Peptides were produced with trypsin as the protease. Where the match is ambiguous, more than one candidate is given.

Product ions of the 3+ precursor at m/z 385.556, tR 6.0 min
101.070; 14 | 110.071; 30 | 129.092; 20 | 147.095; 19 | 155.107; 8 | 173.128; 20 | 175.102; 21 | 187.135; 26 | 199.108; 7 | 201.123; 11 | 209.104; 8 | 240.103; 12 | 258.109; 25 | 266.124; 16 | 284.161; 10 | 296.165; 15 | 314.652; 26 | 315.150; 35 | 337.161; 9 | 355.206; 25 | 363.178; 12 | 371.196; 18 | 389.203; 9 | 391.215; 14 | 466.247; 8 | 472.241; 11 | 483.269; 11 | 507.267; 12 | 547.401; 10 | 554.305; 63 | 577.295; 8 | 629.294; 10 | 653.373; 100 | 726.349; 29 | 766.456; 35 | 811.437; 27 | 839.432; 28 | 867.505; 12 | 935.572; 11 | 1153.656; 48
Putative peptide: ISSTIVAQHAK, probability 0.99
PTMs: none | Bond coverage: 7 of 10 | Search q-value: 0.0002
Peak assignments:
m/z 355.206: y3
m/z 483.269: y4
m/z 554.305: y5
m/z 653.373: y6
m/z 766.456: y7
m/z 867.505: y8
m/z 201.123: b2
m/z 389.203: b4
m/z 371.196: b4-H2O
m/z 173.128: a2
m/z 209.104: internal-HA
m/z 266.124: internal-QH
m/z 337.161: internal-AQH
m/z 101.070: imm Q
m/z 110.071: imm H